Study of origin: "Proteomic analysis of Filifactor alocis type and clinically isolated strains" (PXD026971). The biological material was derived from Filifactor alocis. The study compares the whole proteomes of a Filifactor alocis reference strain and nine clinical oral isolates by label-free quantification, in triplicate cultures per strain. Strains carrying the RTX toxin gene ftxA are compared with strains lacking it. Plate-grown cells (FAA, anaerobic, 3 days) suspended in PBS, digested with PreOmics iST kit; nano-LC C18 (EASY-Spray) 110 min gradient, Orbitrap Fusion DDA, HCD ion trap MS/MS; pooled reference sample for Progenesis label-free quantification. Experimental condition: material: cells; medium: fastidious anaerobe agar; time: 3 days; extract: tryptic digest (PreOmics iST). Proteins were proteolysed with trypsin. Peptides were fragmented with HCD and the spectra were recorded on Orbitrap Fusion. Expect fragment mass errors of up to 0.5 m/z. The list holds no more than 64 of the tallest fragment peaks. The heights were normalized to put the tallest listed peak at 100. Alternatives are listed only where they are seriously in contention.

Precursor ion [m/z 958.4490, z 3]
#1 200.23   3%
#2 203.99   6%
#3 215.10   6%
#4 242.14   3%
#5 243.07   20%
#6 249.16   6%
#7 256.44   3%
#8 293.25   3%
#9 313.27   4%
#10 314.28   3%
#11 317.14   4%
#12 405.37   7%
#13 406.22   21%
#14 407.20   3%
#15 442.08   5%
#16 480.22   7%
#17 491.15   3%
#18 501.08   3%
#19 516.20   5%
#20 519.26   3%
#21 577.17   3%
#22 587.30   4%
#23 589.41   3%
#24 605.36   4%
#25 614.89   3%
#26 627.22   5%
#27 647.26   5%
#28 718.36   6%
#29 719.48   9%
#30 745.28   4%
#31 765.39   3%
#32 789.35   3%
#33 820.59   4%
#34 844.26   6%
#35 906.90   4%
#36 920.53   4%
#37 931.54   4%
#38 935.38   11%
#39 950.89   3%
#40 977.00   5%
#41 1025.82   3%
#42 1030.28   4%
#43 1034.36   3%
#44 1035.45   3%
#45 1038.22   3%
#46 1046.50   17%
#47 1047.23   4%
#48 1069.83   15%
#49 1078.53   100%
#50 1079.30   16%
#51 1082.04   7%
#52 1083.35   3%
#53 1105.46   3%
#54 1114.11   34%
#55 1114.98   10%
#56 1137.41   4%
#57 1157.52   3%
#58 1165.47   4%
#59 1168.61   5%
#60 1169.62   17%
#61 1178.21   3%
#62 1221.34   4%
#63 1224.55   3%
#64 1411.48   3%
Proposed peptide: IEYIQAPGTMEGGDVM(ox)MVGNHFYIGK
Match probability: 0.60
Not ruled out: IEYIQAPGTM(ox)EGGDVMMVGNHFYIGK (0.25); IEYIQAPGTMEGGDVMM(ox)VGNHFYIGK (0.15)
The doubt is over which residue is modified.
Precursor neutral mass: 2872.325 Da
Assignments, taking the likeliest candidate:
mz,ion
203.99,y2
215.10,a2
243.07,b2
317.14,y3
406.22,b3
407.20,b3 iso1
480.22,y4
519.26,b4
627.22,y5
647.26,b5
718.36,b6
719.48,y20 3+
935.38,y8
950.89,y17 2+
1046.50,b20-H2O 2+
1069.83,y20-NH3 2+ or y20-H2O 2+
1078.53,y20 2+
1114.11,y21 2+
1165.47,y10
1169.62,y22-NH3 2+
1178.21,y22 2+